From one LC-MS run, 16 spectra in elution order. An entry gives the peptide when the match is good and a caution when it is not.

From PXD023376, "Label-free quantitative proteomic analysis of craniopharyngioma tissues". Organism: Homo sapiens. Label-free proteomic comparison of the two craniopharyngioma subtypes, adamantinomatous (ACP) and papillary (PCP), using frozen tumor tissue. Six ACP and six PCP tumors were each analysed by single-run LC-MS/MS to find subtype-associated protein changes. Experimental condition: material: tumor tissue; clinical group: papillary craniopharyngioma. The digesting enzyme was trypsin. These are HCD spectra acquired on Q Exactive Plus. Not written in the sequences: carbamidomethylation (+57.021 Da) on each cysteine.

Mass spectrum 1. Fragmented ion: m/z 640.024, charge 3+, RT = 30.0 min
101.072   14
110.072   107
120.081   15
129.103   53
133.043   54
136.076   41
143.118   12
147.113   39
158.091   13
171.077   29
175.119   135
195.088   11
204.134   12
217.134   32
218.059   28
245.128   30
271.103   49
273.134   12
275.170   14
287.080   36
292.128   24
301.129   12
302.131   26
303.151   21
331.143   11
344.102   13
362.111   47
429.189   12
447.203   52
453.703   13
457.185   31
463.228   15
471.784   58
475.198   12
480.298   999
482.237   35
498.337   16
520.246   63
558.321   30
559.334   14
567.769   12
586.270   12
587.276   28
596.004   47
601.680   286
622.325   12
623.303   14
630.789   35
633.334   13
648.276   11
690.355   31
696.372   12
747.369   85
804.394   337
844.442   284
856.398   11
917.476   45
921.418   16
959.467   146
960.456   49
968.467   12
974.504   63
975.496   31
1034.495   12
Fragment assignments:
175.119,y1
498.337,y4
480.298,y8 2+
601.680,y16 3+
844.442,b8
959.467,b9
158.091,y1-NH3
471.784,y8-NH3 2+
690.355,b7-NH3
520.246,b10-NH3 2+
110.072,imm. H
Sequences that fit:
1) DPGALRPHDPAHRPLLR	90%
Molecular formula: C84H136N30O22
Explained intensity: 56%
Cleavages seen: 5 of 16
Protein's organism: Homo sapiens

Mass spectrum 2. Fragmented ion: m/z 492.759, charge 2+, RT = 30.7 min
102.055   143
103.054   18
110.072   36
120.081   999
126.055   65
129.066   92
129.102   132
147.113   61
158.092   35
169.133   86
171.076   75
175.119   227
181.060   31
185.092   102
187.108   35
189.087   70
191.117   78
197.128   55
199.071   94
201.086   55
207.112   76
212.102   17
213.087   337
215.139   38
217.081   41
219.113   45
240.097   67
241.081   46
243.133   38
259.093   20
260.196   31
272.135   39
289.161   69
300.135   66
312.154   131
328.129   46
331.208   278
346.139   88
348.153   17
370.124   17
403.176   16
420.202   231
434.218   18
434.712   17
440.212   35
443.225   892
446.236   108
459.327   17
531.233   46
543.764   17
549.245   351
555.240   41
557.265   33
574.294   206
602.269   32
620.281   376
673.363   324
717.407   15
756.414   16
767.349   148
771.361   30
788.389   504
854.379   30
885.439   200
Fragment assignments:
175.119,y1
331.208,y3
446.236,y4
574.294,y5
673.363,y6
788.389,y7
885.439,y8
443.225,y8 2+
197.128,b2
312.154,b3
158.092,y1-NH3
557.265,y5-NH3
771.361,y7-NH3
434.218,y8-H2O 2+
434.712,y8-NH3 2+
169.133,a2
185.092,PD-CO internal
213.087,PD internal
440.212,PDVQ internal
555.240,PDVQD internal
Sequences that fit:
1) VPDVQDGVR	99%
Molecular formula: C41H69N13O15
Explained intensity: 48%
Cleavages seen: 7 of 8
Protein's organism: Homo sapiens
Likely interfering peptide: ESFAEMNR (2+, m/z 492.22): b2 217.081, y2 289.161, y3 420.202, y4 549.245, y5 620.281, y6 767.349, y7 854.379

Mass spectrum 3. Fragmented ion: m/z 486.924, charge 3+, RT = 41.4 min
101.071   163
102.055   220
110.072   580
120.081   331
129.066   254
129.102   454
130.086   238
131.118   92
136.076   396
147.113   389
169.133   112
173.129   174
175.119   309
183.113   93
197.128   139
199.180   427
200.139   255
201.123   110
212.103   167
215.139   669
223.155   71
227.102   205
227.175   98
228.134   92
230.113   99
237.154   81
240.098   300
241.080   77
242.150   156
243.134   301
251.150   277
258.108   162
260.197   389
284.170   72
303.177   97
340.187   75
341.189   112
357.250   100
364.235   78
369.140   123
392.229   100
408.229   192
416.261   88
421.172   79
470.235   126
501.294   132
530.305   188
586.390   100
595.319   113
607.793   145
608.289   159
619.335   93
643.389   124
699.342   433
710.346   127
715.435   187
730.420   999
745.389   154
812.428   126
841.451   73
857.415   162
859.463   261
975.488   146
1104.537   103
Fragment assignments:
147.113,y1
284.170,y2
341.189,y3
470.235,y4
699.342,y6
812.428,y7
975.488,y8
1104.537,y9
227.175,b2
129.102,y1-H2O
130.086,y1-NH3
607.793,y10-H2O 2+
608.289,y10-NH3 2+
199.180,a2
421.172,QEY internal
101.071,imm. Q
102.055,imm. E
110.072,imm. H
136.076,imm. Y
Sequences that fit:
1) ILQEYITQEGHK	99%
Molecular formula: C65H103N17O21
Explained intensity: 34%
Cleavages seen: 9 of 11
Protein's organism: Homo sapiens

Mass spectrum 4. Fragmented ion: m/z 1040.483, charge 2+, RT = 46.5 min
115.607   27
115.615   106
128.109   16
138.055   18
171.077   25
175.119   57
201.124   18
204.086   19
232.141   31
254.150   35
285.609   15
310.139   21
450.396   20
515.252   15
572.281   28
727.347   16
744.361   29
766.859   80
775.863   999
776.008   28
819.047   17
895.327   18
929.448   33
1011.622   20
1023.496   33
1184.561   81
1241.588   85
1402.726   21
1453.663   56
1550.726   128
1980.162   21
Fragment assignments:
175.119,y1
232.141,y2
515.252,y5
572.281,y6
744.361,y8
929.448,y10
1184.561,y13
1241.588,y14
1453.663,y16
727.347,y16 2+
1550.726,y17
775.863,y17 2+
766.859,y17-H2O 2+
254.150,b3-H2O
201.124,SL internal
310.139,PPD internal
Sequences that fit:
1) ASLEEPPDGPSAGQATGPGEGR	90%
Molecular formula: C85H134N26O35
Explained intensity: 81%
Cleavages seen: 10 of 21
Protein's organism: Homo sapiens

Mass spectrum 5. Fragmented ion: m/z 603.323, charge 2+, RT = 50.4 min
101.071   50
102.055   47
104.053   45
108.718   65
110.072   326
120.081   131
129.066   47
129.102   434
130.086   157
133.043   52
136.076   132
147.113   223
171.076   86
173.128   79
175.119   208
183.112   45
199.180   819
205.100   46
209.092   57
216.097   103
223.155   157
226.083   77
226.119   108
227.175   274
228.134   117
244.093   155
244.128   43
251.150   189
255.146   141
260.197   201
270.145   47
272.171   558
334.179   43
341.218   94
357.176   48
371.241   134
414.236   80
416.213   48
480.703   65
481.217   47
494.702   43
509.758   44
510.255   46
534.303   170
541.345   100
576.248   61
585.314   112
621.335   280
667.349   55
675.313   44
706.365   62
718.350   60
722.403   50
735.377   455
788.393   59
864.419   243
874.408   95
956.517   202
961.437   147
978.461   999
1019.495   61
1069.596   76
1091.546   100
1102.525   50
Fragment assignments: no ion series assigned
Sequences that fit: unknown

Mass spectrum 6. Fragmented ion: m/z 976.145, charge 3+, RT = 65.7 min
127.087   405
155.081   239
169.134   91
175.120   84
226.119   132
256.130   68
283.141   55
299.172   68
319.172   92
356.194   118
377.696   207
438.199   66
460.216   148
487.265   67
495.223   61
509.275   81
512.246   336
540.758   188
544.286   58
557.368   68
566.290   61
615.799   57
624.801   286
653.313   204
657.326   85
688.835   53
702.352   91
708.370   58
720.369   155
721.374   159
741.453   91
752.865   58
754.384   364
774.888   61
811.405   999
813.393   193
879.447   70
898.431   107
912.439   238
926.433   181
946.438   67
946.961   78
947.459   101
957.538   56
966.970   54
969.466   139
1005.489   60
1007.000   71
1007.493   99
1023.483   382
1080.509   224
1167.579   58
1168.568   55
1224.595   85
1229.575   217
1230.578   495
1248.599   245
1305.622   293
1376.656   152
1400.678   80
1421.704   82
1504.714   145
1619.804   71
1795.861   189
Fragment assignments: no ion series assigned
Sequences that fit: unknown

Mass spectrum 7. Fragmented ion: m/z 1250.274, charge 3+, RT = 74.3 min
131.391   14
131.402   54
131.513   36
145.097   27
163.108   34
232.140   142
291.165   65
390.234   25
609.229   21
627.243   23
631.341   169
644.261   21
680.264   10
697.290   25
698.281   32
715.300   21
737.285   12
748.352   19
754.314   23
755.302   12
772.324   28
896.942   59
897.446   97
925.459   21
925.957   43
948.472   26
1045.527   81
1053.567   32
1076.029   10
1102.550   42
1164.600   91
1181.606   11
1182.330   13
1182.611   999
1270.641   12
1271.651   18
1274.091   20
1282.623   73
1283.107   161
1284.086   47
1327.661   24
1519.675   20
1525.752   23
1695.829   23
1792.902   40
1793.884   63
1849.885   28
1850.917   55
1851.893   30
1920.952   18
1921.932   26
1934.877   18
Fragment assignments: no ion series assigned
Sequences that fit: unidentified

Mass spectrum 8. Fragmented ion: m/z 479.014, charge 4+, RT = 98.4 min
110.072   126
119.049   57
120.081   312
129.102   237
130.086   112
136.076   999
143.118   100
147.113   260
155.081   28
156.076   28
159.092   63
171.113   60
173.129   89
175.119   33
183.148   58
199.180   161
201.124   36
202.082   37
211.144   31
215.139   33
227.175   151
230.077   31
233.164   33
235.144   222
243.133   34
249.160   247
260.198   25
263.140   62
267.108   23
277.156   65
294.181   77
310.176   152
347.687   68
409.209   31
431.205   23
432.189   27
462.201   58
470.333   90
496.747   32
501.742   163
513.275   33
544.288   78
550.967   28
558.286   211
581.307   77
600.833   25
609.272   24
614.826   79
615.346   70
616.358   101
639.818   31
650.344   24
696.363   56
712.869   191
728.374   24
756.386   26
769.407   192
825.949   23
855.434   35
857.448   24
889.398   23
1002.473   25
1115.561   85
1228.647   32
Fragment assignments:
147.113,y1
310.176,y2
712.869,y11 2+
769.407,y12 2+
513.275,y12 3+
825.949,y13 2+
550.967,y13 3+
263.140,b2
129.102,y1-H2O
130.086,y1-NH3
544.288,y9-H2O 2+
235.144,a2
155.081,PG internal
199.180,LL-CO internal
227.175,LL internal
249.160,YL-CO internal
277.156,YL internal
110.072,imm. H
136.076,imm. Y
Sequences that fit:
1) VYLLYRPGHYDILYK	80%

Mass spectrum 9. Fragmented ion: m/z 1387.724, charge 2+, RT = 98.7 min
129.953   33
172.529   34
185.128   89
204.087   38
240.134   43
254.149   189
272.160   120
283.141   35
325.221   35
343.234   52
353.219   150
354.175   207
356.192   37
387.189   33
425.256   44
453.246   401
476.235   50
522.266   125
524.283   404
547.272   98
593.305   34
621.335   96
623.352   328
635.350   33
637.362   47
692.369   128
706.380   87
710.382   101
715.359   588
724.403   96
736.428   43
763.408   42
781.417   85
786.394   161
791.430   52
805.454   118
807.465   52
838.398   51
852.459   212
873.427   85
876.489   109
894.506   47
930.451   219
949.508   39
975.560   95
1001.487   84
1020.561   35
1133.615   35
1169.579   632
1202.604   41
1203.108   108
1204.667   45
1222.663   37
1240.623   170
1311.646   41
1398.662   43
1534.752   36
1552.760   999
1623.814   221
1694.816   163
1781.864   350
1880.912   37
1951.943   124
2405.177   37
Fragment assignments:
476.235,y4
547.272,y5
715.359,y7
786.394,y8
873.427,y9
930.451,y10
1001.487,y11
1169.579,y13
1240.623,y14
1311.646,y15
1398.662,y16
1552.760,y18
1623.814,y19
1694.816,y20
1781.864,y21
1880.912,y22
1951.943,y23
1202.604,y29 2+
185.128,b2
272.160,b3
724.403,b9
894.506,b11
1222.663,b15
387.189,y3-H2O
1534.752,y18-H2O
254.149,b3-H2O
353.219,b4-H2O
635.350,b8-H2O
706.380,b9-H2O
805.454,b10-H2O
876.489,b11-H2O
975.560,b12-H2O
1133.615,b14-H2O
1204.667,b15-H2O
240.134,AAP internal
283.141,PAGG internal
354.175,PAGGA internal
453.246,PAGGAV internal
1203.108,y29 2+ iso1
Sequences that fit:
1) LASVPAGGAVAVSAAPGSAAPAAGSAPAAAEEK	99%
Molecular formula: C119H196N34O42
Explained intensity: 74%
Cleavages seen: 21 of 32
Protein's organism: Homo sapiens

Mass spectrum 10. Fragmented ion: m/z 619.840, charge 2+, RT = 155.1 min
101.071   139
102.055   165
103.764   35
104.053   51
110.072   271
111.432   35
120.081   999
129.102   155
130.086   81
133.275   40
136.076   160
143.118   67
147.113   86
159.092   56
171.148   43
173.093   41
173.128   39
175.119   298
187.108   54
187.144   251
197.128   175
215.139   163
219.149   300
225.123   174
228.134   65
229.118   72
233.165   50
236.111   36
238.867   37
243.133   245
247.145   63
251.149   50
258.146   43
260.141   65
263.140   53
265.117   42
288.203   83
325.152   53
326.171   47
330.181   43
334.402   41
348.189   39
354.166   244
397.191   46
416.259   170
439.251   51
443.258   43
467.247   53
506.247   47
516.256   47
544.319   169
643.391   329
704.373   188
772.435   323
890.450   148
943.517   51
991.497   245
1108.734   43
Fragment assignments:
175.119,y1
288.203,y2
416.259,y3
544.319,y4
643.391,y5
772.435,y6
443.258,y7 2+
225.123,b2
354.166,b3
467.247,b4
197.128,a2
326.171,a3
101.071,imm. Q
102.055,imm. E
Sequences that fit:
1) [-17.0265]-QLELEVQQLR	99%
Molecular formula: C54H91N15O18
Explained intensity: 33%
Cleavages seen: 8 of 9
Protein's organism: Homo sapiens

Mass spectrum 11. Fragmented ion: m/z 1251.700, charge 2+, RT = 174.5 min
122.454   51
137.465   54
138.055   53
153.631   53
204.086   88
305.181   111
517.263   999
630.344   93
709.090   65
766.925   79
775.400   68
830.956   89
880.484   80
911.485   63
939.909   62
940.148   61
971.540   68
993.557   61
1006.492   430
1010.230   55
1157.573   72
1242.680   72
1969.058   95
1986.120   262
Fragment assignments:
305.181,y3
517.263,y5
630.344,y6
766.925,b14 2+
830.956,b15 2+
880.484,b16 2+
1986.120,b18
993.557,b18 2+
1242.680,precursor-H2O 2+
Sequences that fit:
1) KDIVTNNGVIHLIDQVLIPDSAK	90%
Molecular formula: C111H188N30O35
Explained intensity: 58%
Cleavages seen: 6 of 22
Protein's organism: Homo sapiens

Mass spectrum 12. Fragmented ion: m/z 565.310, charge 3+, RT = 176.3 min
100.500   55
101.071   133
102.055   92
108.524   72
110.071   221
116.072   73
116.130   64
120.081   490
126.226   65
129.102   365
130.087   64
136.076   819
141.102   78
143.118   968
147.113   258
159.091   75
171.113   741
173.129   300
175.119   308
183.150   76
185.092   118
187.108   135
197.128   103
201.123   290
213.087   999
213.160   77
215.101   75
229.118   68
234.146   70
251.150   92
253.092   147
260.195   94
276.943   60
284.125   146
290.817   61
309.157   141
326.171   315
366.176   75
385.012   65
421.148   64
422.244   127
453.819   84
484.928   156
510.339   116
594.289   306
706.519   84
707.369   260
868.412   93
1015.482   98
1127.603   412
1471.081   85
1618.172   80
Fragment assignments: no ion series assigned
Sequences that fit: unidentified

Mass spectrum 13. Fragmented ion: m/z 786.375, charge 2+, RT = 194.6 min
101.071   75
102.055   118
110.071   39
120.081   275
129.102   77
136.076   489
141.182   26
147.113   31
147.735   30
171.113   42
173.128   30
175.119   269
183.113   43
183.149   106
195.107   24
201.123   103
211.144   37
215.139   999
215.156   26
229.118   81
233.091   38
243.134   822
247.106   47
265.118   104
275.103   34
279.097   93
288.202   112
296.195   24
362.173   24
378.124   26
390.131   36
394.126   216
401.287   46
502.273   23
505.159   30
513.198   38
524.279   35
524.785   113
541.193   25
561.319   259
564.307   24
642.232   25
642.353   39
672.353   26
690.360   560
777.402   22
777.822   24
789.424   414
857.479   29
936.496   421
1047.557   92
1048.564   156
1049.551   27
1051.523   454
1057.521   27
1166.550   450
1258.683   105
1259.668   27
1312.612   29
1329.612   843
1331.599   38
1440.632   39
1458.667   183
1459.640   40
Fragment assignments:
175.119,y1
288.202,y2
401.287,y3
561.319,y4
690.360,y5
789.424,y6
936.496,y7
1051.523,y8
1166.550,y9
1329.612,y10
1458.667,y11
243.134,b2
672.353,y5-H2O
1440.632,y11-H2O
215.139,a2
201.123,VE-CO internal
229.118,VE internal
279.097,YD internal
362.173,DFV internal
394.126,YDD internal
541.193,YDDF internal
102.055,imm. E
120.081,imm. F
136.076,imm. Y
Sequences that fit:
1) IEYDDFVECLLR	99%
Molecular formula: C70H106N16O23S
Explained intensity: 80%
Cleavages seen: 11 of 11
Protein's organism: Homo sapiens

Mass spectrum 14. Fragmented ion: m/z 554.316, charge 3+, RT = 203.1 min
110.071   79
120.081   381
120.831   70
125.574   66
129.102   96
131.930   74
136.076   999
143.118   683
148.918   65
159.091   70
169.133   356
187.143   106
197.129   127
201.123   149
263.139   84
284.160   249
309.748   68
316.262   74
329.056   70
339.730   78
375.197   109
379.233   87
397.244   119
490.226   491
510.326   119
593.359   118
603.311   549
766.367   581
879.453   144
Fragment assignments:
375.197,y3
490.226,y4
603.311,y5
136.076,imm. Y
Sequences that fit:
1) KLKEIVYPSIDEAR	50%

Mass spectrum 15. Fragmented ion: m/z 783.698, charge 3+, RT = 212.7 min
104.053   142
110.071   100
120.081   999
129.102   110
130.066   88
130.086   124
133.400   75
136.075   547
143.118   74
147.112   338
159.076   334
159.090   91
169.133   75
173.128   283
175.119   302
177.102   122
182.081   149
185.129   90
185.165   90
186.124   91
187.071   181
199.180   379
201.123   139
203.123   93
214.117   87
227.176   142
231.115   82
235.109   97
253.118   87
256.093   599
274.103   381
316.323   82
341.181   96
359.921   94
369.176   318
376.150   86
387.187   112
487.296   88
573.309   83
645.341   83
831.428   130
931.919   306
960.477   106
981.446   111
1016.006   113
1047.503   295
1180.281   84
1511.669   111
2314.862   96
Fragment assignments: no ion series assigned
Sequences that fit: unassigned

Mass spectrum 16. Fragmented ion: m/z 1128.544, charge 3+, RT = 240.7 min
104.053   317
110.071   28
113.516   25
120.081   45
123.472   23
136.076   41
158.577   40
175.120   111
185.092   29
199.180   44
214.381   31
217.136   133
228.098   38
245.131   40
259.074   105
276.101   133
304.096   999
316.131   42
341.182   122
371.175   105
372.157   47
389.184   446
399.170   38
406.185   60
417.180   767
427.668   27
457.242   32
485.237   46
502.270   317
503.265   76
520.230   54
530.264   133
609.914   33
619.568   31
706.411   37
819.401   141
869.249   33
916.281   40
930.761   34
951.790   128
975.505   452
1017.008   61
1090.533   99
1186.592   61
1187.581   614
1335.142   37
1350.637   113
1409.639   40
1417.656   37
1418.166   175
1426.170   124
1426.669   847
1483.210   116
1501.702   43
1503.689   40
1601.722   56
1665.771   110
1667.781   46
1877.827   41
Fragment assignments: no ion series assigned
Sequences that fit: no confident match